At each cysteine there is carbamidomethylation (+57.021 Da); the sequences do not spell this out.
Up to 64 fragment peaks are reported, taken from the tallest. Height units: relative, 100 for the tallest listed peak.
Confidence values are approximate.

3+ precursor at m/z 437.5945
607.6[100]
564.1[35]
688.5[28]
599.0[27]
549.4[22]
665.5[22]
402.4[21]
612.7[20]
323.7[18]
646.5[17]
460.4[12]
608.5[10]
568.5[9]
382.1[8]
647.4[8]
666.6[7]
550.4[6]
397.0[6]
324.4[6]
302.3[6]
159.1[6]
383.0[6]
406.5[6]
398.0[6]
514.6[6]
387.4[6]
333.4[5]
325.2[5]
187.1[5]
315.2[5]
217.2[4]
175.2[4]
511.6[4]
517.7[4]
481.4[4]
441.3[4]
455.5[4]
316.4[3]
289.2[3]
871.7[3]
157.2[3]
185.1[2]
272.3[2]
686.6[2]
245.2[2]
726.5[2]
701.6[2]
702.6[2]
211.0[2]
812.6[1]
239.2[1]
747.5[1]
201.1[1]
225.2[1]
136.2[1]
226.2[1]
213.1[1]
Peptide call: PSVRPKPFLNR [very high]
Modifications: none
Theoretical neutral mass: 1309.7619 Da
Precursor mass error: -0.2 ppm
Matched intensity: 55%
Cleavages seen: 9 of 10
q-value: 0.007
Protein: SH3 and PX domain-containing protein 2A (SH3PXD2A, Q5TCZ1)
Protein positions: 754-764
Species: Homo sapiens
Precursor neutral mass: 1309.762 Da
Fragment annotation:
175.2  y1 +R
289.2  y2 +N
402.4  y3 +L
549.4  y4 +F
646.5  y5 +P
323.7  y5++
871.7  y7 +PK
514.6  y8++ +R
564.1  y9++ +V
607.6  y10++ +S
185.1  b2 +PS
665.5  b6
333.4  b6++
455.5  b8++ +PF
272.3  y2-NH3
550.4  y4 M+1
666.6  b6 M+1

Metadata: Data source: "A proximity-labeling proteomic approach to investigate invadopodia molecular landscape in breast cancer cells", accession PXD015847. Sampled organism(s): Homo sapiens. The sample: strain: MDA-MB-231; material: cells; extract: avidin pulldown of biotinylated proteins. The protein sample was treated with trypsin for digestion. The experiment used LTQ Orbitrap Velos as its mass spectrometer. Fragment tolerance: 0.5 m/z.